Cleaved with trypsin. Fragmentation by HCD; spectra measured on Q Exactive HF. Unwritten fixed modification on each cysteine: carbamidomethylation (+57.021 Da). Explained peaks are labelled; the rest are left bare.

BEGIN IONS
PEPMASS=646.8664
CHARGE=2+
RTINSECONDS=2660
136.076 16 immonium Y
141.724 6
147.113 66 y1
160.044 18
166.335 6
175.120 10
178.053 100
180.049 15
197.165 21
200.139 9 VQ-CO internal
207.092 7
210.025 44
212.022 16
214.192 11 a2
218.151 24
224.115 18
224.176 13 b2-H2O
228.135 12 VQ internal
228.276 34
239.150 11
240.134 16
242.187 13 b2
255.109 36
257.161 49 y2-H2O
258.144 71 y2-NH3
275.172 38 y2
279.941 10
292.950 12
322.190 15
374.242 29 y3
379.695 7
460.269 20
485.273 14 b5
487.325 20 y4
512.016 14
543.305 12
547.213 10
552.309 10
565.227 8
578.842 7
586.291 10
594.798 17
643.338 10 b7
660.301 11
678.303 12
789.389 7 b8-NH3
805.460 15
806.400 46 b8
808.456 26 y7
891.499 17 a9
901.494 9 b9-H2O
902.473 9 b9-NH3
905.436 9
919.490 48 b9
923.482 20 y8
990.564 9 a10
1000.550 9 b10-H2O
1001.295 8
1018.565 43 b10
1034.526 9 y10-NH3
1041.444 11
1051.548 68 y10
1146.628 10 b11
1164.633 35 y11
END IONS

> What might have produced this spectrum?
{"KLGADGTYLVQK": "very strong, 99%"}